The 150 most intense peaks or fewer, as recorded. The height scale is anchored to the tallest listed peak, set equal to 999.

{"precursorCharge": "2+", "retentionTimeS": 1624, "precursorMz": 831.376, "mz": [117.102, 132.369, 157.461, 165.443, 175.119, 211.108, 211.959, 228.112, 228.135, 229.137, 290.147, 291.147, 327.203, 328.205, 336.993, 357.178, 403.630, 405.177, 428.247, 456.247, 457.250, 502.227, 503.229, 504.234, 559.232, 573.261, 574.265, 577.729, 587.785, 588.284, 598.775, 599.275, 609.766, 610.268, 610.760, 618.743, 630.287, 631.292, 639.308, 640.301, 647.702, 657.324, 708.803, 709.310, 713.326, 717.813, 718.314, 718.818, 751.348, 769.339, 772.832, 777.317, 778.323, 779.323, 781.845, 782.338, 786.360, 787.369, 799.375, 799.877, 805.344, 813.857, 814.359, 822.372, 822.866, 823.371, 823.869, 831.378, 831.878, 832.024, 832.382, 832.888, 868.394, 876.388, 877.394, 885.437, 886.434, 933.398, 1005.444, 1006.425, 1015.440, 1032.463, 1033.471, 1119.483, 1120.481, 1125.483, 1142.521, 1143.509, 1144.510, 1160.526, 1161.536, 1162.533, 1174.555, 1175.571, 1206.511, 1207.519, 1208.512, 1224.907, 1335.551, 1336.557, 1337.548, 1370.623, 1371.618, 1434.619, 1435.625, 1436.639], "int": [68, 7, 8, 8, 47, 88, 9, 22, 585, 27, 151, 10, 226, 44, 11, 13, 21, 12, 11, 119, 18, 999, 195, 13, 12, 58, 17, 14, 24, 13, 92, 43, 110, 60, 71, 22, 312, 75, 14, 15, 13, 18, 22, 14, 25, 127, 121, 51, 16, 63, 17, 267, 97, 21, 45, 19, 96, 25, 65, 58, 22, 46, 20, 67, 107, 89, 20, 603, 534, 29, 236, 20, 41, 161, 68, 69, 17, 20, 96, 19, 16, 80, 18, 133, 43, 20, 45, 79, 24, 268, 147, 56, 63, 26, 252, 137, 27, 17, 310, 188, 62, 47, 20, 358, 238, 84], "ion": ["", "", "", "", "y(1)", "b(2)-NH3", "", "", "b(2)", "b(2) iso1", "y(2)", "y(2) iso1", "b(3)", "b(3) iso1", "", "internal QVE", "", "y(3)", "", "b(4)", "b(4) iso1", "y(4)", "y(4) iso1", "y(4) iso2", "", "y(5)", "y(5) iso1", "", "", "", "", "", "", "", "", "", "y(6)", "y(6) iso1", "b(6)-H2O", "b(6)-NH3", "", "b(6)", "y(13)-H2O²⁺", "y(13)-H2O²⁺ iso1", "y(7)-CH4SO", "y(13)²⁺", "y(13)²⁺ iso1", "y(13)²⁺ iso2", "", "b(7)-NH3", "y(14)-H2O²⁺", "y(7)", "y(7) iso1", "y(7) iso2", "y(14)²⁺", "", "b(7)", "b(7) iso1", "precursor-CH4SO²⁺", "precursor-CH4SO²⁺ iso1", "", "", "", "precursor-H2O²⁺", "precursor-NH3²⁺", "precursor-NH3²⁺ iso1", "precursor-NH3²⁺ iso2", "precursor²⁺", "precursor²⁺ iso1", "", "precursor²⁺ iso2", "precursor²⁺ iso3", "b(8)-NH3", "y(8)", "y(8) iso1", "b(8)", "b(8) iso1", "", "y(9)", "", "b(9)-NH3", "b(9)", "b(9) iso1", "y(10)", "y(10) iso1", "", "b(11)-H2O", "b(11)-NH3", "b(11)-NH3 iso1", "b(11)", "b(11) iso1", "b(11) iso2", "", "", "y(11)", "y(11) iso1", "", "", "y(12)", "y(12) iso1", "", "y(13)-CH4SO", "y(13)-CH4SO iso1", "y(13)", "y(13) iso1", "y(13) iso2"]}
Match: VQVESNEVM[Oxidation]GAPDDR - 99%
Mods: oxidation on M9
Backbone bonds with an ion: 14 of 14
Source protein: Leucine-rich repeat flightless-interacting protein 1 (LRRFIP1, Q32MZ4)
Residues: 386-400
Residues whose order the peaks leave open: none

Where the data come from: Source species: Homo sapiens. Fragmentation was carried out by HCD.